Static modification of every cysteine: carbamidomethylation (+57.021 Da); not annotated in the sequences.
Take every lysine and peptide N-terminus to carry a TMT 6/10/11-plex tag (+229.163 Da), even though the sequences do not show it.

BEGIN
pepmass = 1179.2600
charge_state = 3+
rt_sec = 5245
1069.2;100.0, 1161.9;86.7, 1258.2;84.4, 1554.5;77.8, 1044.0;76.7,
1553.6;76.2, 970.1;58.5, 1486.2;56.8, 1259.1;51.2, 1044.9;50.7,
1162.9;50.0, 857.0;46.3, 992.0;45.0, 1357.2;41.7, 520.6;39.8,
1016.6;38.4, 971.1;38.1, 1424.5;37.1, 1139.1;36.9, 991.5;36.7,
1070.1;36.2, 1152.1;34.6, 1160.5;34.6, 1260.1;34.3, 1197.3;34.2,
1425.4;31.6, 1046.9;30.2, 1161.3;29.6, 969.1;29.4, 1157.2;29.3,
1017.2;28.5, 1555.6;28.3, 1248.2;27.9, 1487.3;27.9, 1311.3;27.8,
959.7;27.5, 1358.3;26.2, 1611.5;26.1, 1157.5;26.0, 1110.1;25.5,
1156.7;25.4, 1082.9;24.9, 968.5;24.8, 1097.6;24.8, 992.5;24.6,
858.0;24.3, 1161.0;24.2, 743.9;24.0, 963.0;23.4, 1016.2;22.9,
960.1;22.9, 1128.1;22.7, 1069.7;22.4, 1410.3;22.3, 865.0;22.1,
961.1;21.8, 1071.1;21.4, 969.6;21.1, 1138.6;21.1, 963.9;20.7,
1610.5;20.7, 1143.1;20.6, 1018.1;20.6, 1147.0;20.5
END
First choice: QTGDLILVQNLEGPQTLEVDVDM[Oxidation]SEYLDR [90%]
Calculated monoisotopic mass: 3534.7602 Da
Precursor mass error: -0.6 ppm
Intensity explained: 49%
Taxon: Homo sapiens
Precursor neutral mass: 3534.758 Da
Stretches of unproven order: Q1-L5, Q9-N10, P14-T16, D22-R29
Annotation: {"y8": 1044.0, "y9": 1143.1, "y10": 1258.2, "y11": 1357.2, "y12": 1486.2, "y16²⁺": 963.0, "y17²⁺": 992.0, "b5": 743.9, "b7": 970.1, "b8": 1069.2, "b10": 1311.3, "b11": 1424.5, "b12": 1553.6, "b13": 1610.5, "b16²⁺": 969.1, "b16-H2O²⁺": 959.7, "b17-H2O²⁺": 1016.2, "b9 or b20²⁺": 1197.3, "b7 iso1": 971.1, "y8 iso1": 1044.9, "y10 iso1": 1259.1, "y11 iso1": 1358.3, "b11 iso1": 1425.4, "y12 iso1": 1487.3, "b12 iso1": 1554.5}

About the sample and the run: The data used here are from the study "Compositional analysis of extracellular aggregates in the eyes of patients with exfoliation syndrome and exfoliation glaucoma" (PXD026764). Origin (species): Homo sapiens. Proteins were subjected to digestion with trypsin. Instrument used: Orbitrap Fusion. Fragmentation used: CID. Fragment masses are of low resolution, good to about 0.5 m/z.